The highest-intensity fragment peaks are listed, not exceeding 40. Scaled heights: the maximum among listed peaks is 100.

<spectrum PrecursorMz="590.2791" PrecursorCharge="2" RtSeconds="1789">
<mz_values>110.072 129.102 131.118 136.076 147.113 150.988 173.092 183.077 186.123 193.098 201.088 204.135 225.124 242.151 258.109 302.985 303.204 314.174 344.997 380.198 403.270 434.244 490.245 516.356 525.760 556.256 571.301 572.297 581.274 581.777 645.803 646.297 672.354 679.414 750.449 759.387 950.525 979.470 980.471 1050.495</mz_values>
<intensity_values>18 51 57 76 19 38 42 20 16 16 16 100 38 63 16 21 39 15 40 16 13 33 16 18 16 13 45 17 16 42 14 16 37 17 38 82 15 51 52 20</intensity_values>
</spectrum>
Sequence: EAGYSTHMVGK [99%]
Modified residues: none; Mass error: +3.9 ppm; Matched intensity: 62%; Bonds covered: 10 of 10; Species: Homo sapiens; Observed mass: 1178.544 Da; Order not shown by the fragments: none
Peak annotations:
| m/z | ion |
|---|---|
| 110.072 | imm. H |
| 129.102 | y1-H2O |
| 136.076 | imm. Y |
| 147.113 | y1 |
| 173.092 | a2 |
| 183.077 | b2-H2O |
| 186.123 | y2-H2O |
| 201.088 | b2 |
| 204.135 | y2 |
| 258.109 | b3 |
| 303.204 | y3 |
| 380.198 | y7^2 |
| 434.244 | y4 |
| 490.245 | y9^2 |
| 525.760 | y10^2 |
| 571.301 | y5 |
| 581.274 | parent-H2O^2 |
| 672.354 | y6 |
| 759.387 | y7 |
| 979.470 | y9 |
| 980.471 | y9 iso1 |
| 1050.495 | y10 |

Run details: The sample under study is from Homo sapiens. Fragmentation | HCD.